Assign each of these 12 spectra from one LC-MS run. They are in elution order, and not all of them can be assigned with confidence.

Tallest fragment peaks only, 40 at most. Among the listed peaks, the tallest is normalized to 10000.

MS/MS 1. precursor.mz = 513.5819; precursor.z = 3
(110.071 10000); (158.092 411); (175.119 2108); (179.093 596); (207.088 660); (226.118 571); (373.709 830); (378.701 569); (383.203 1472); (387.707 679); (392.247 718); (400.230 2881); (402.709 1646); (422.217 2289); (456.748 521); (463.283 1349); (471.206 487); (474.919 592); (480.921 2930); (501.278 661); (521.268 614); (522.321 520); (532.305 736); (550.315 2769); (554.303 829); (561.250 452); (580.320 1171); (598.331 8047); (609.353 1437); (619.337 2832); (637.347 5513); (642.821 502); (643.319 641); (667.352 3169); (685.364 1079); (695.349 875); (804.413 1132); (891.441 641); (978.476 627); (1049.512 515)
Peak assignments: 110.07 -> H immonium, 598.33 -> y5, 637.35 -> b4, 667.35 -> y6-H3PO4, 480.92 -> precursor-H3PO4+++, 400.23 -> y3, 619.34 -> b4-H2O, 550.32 -> b3, 422.22 -> b6-H3PO4++, 175.12 -> y1, 402.71 -> y7-H3PO4++, 383.20 -> y3-NH3, 609.35 -> a4, 463.28 -> b2, 580.32 -> y5-H2O, 804.41 -> y7-H3PO4, 532.31 -> b3-H2O, 392.25 -> b1, 387.71 -> b5++, 501.28 -> y4, 891.44 -> y8-H3PO4, 978.48 -> y9-H3PO4, 521.27 -> b8-H3PO4++, 226.12 -> int. PQ, 378.70 -> b5-H2O++, 522.32 -> a3, 1049.51 -> y10-H3PO4, 471.21 -> b6++, 561.25 -> b8-H2O++, 158.09 -> y1-NH3
Suggested sequence: [TMTpro]-SASSHS[Phospho]PTPQR
Certainty: high, 99%
Error: +1.8 ppm

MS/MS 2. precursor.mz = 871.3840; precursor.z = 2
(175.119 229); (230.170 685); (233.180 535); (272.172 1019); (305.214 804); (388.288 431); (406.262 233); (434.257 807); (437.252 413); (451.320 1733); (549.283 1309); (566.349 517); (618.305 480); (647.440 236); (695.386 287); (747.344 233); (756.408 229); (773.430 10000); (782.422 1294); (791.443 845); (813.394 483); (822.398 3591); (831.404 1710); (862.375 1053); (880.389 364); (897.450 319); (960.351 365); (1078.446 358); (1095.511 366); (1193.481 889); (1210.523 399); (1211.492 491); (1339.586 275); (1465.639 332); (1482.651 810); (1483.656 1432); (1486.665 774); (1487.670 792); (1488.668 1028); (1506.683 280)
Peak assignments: 822.40 -> precursor-H3PO4++, 451.32 -> y1, 549.28 -> b2, 782.42 -> y4, 862.38 -> precursor-H2O++, 1193.48 -> y7, 434.26 -> b1, 305.21 -> tag ion, 566.35 -> y2, 618.31 -> b3-H3PO4, 1095.51 -> y7-H3PO4, 960.35 -> b5, 1078.45 -> b7-H3PO4, 897.45 -> y5, 695.39 -> y3, 406.26 -> a1, 747.34 -> b4-H3PO4
Suggested sequence: [TMTpro]-EDS[Phospho]EDSEDK[TMTpro]
Certainty: high, 99%
Error: -3.1 ppm | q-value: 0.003

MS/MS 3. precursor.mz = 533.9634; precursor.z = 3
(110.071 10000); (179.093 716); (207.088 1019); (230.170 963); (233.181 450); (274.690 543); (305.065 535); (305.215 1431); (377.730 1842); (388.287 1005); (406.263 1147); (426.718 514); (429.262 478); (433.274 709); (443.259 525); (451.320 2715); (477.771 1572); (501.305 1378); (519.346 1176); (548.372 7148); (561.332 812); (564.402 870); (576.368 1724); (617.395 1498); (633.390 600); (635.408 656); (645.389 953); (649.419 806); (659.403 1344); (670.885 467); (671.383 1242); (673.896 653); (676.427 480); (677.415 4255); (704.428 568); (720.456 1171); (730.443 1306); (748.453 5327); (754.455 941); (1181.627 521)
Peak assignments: 110.07 -> H immonium, 548.37 -> y2, 748.45 -> b5, 677.42 -> b4, 451.32 -> y1, 377.73 -> y4-H3PO4++, 576.37 -> b3, 477.77 -> b7-H3PO4++, 617.40 -> y3-H3PO4, 305.22 -> tag ion, 501.31 -> precursor-H3PO4+++, 659.40 -> b4-H2O, 730.44 -> b5-H2O, 519.35 -> b2, 720.46 -> a5, 406.26 -> b1, 754.46 -> y4-H3PO4, 649.42 -> a4, 274.69 -> y2++, 305.07 -> int. HS[Phospho], 443.26 -> b6++, 426.72 -> y4++
Suggested sequence: [TMTpro]-TLGTAHS[Phospho]PK[TMTpro]
Certainty: high, 99%
Error: +0.3 ppm | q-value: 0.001

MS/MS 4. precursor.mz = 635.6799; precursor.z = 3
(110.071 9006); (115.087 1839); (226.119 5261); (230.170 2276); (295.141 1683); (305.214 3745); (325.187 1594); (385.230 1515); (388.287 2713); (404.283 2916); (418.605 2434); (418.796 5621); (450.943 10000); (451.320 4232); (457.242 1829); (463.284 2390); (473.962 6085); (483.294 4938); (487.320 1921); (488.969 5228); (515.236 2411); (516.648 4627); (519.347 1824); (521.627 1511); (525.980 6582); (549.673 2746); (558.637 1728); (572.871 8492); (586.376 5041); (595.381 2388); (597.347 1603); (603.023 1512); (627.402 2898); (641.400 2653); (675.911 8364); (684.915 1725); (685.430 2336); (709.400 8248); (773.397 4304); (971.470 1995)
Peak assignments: 110.07 -> H immonium, 572.87 -> b6++, 675.91 -> b8-H3PO4++, 418.80 -> b2++, 305.21 -> tag ion, 404.28 -> b1, 641.40 -> b7++, 971.47 -> y10-H3PO4, 457.24 -> y4, 325.19 -> int. PQV, 603.02 -> precursor-H3PO4+++
Suggested sequence: [TMTpro]-VK[TMTpro]PPGGHS[Phospho]PQVN
Certainty: medium, 80%
Not ruled out: none of these (very low, 20%)

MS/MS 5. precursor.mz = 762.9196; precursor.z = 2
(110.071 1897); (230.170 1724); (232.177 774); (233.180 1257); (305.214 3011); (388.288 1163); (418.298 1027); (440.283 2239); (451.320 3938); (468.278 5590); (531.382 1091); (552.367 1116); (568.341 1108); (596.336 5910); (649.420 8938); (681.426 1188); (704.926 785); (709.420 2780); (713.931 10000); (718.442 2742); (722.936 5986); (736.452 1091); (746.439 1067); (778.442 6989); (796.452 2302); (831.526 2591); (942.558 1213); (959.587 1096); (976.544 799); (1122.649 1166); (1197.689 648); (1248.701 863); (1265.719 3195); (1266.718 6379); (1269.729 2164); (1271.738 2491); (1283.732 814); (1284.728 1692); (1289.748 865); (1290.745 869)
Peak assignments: 713.93 -> precursor-H3PO4++, 649.42 -> y3, 778.44 -> b4-H3PO4, 596.34 -> b2, 468.28 -> b1, 451.32 -> y1, 305.21 -> tag ion, 709.42 -> b3, 718.44 -> y4-H3PO4, 831.53 -> y5-H3PO4, 440.28 -> a1, 681.43 -> a3, 552.37 -> y2, 568.34 -> a2, 959.59 -> y6-H3PO4, 976.54 -> b6-H3PO4
Suggested sequence: [TMTpro]-YQLS[Phospho]PTK[TMTpro]
Certainty: high, 99%
Error: +0.0 ppm | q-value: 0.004

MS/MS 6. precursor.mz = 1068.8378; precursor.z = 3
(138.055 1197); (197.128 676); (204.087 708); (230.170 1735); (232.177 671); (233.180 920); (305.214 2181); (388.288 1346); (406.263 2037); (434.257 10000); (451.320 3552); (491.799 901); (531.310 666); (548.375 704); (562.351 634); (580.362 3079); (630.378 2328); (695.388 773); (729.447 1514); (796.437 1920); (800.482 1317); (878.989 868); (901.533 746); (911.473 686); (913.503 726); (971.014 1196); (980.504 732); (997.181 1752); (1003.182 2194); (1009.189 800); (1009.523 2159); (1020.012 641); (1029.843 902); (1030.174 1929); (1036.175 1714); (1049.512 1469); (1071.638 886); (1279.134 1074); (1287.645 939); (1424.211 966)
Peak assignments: 434.26 -> b1, 451.32 -> y1, 580.36 -> y2, 630.38 -> b3, 305.21 -> tag ion, 406.26 -> a1, 796.44 -> y4, 729.45 -> b4, 800.48 -> b5, 971.01 -> b16-H3PO4++, 1071.64 -> b8, 878.99 -> b14++, 695.39 -> y3, 901.53 -> b6, 913.50 -> b15-H3PO4++, 911.47 -> y5, 197.13 -> int. PV, 531.31 -> b2, 1020.01 -> b16++, 562.35 -> y2-H2O
Suggested sequence: [TMTpro]-EPVVATVALTEARDS[Phospho]DSS[Phospho]DTDEK[TMTpro] as its M+1 isotope
Certainty: low, 55%
Not ruled out: [TMTpro]-EPVVATVALTEARDS[Phospho]DS[Phospho]SDTDEK[TMTpro] as its M+1 isotope (very low, 30%); [TMTpro]-EPVVATVALT[Phospho]EARDSDSS[Phospho]DTDEK[TMTpro] as its M+1 isotope (very low, 5%)
Localization is not certain.

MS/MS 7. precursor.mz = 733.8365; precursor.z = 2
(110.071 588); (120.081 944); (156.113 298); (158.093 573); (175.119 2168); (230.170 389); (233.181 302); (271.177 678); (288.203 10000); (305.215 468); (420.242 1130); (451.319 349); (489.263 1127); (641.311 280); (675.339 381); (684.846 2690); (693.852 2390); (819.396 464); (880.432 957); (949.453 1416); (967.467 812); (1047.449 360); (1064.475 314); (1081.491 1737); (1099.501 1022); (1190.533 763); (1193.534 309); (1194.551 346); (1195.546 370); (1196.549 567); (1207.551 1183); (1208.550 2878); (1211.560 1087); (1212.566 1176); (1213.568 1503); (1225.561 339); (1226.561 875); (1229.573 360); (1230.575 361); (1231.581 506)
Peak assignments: 288.20 -> y2, 684.85 -> precursor-H3PO4++, 175.12 -> y1, 1081.49 -> b7-H3PO4, 949.45 -> y8-H3PO4, 420.24 -> b1, 489.26 -> b2-H3PO4, 880.43 -> y7, 120.08 -> F immonium, 271.18 -> y2-NH3, 158.09 -> y1-NH3, 305.22 -> tag ion, 819.40 -> b5-H3PO4, 675.34 -> b3-H3PO4
Suggested sequence: [TMTpro]-DS[Phospho]WGSFDLR
Certainty: high, 98%
Error: +1.4 ppm | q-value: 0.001

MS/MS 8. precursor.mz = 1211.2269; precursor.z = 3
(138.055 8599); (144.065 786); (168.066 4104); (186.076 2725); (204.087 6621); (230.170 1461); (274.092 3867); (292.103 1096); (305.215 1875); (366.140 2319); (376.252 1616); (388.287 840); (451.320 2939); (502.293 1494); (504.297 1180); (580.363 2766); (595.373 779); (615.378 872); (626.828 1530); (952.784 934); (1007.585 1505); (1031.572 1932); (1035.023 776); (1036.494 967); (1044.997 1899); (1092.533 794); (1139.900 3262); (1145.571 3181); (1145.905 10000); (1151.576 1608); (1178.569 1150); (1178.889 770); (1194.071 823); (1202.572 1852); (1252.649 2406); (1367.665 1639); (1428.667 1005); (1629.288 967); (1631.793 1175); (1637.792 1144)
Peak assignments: 451.32 -> y1, 580.36 -> y2, 1252.65 -> y8, 1031.57 -> b8-H3PO4, 1045.00 -> y15-H3PO4++, 305.22 -> tag ion, 1202.57 -> y18-H3PO4++, 1367.67 -> y9, 376.25 -> b1, 626.83 -> y8++, 502.29 -> b3-H3PO4, 615.38 -> b4-H3PO4
Suggested sequence: [TMTpro]-AGS[Phospho]ISTLDSLDFARYS[Phospho]DDGNRETDEK[TMTpro] as its M+1 isotope
Certainty: medium, 80%
Not ruled out: [TMTpro]-AGSIS[Phospho]TLDSLDFARYS[Phospho]DDGNRETDEK[TMTpro] as its M+1 isotope (very low, 5%); none of these (very low, 15%)
Localization is not certain.

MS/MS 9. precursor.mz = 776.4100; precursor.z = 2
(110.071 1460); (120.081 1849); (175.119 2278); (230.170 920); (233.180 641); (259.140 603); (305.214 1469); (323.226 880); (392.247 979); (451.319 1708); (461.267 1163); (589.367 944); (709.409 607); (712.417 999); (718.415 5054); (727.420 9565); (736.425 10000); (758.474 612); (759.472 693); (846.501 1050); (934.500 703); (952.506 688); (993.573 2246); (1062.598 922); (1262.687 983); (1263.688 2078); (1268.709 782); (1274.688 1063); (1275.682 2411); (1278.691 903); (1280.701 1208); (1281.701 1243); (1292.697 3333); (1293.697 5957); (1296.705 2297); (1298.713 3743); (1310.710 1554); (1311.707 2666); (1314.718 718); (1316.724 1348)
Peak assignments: 727.42 -> precursor-H3PO4++, 175.12 -> y1, 993.57 -> y9, 120.08 -> F immonium, 305.21 -> tag ion, 461.27 -> b2-H3PO4, 846.50 -> y8, 392.25 -> b1, 589.37 -> y5, 1062.60 -> y10-H3PO4, 759.47 -> y7, 952.51 -> b7-H3PO4, 259.14 -> y2-NH3
Suggested sequence: [TMTpro]-SS[Phospho]FSGISILTR
Certainty: high, 98%
Error: +1.6 ppm

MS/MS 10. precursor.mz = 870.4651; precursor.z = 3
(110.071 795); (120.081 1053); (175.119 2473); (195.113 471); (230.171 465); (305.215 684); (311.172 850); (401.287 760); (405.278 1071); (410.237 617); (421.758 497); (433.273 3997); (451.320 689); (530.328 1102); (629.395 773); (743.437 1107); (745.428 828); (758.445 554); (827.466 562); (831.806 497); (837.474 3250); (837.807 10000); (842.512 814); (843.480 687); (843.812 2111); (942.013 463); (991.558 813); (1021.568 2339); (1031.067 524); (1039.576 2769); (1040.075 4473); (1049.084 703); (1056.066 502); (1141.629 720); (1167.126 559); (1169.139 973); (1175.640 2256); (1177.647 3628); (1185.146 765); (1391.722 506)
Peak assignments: 837.81 -> precursor-H3PO4+++ isotope, 1040.08 -> y19-H3PO4++ isotope, 433.27 -> b1, 837.47 -> precursor-H3PO4+++, 1039.58 -> y19-H3PO4++, 175.12 -> y1, 1021.57 -> y9-H3PO4, 743.44 -> b4, 530.33 -> b2, 405.28 -> a1, 120.08 -> F immonium, 311.17 -> int. PVN, 745.43 -> b11++, 842.51 -> b5, 629.40 -> b3, 401.29 -> y3, 305.22 -> tag ion, 410.24 -> int. PVNV, 827.47 -> y7-H3PO4, 758.45 -> y6, 195.11 -> int. PP
Suggested sequence: [TMTpro]-QPVNVFLSSGRPPS[Phospho]VEELLR as its M+1 isotope
Certainty: fairly high, 90%

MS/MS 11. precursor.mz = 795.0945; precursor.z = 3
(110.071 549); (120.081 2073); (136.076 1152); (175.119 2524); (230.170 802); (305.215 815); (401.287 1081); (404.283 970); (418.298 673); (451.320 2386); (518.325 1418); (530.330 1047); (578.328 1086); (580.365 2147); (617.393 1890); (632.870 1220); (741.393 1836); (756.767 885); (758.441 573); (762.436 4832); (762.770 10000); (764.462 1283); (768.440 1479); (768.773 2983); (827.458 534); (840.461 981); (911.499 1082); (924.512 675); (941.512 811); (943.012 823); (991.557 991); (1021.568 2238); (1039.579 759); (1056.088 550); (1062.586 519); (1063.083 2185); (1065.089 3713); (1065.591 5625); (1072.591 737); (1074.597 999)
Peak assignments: 762.77 -> precursor-H3PO4+++ isotope, 762.44 -> precursor-H3PO4+++, 175.12 -> y1, 1021.57 -> y9-H3PO4, 120.08 -> F immonium, 617.39 -> b3, 518.33 -> b2, 764.46 -> b4, 632.87 -> b9++, 401.29 -> y3, 530.33 -> y4, 404.28 -> b1, 943.01 -> b15-H3PO4++, 305.22 -> tag ion, 941.51 -> y17-H3PO4++, 924.51 -> y8-H3PO4, 758.44 -> y6, 1056.09 -> b17-H3PO4++, 827.46 -> y7-H3PO4
Suggested sequence: [TMTpro]-VNVFLSSGRPPS[Phospho]VEELLR
Certainty: high, 98%
Error: -0.7 ppm | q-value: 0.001

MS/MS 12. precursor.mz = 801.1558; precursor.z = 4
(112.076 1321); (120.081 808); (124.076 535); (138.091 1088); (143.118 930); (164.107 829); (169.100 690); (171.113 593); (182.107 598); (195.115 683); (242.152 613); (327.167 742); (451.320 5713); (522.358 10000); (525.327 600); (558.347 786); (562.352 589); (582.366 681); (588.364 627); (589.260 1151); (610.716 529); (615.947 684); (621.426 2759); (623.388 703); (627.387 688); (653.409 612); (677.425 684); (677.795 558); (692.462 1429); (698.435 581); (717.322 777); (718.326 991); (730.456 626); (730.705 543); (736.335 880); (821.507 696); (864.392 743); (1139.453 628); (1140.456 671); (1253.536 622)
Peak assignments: 522.36 -> y2, 451.32 -> y1, 621.43 -> y3, 692.46 -> y4, 589.26 -> b5, 718.33 -> b6-H2O, 143.12 -> int. GL-CO, 736.34 -> b6, 120.08 -> F immonium, 717.32 -> int. PTQFQD, 864.39 -> b7, 327.17 -> int. PTQ, 821.51 -> y5, 1140.46 -> b9 isotope, 1139.45 -> b9, 242.15 -> int. IQ, 171.11 -> int. GL
Suggested sequence: FDPTQFQDC[Carbamidomethyl]IIQGLTETGTDLEAVAK[TMTpro]
Certainty: fairly high, 90%
Error: +2.2 ppm

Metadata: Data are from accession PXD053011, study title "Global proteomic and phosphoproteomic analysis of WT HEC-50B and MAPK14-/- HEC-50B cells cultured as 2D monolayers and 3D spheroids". Derived from Homo sapiens. Sample details: strain: HEC-50B; material: cells; time: 12 days culture; extract: phosphopeptides (Fe-NTA enrichment); mixed conditions: wild type and MAPK14 knockout, 2D monolayer and 3D spheroid; fraction: 2. The protease used was trypsin. How were the spectra acquired? On Orbitrap Exploris 480, using HCD.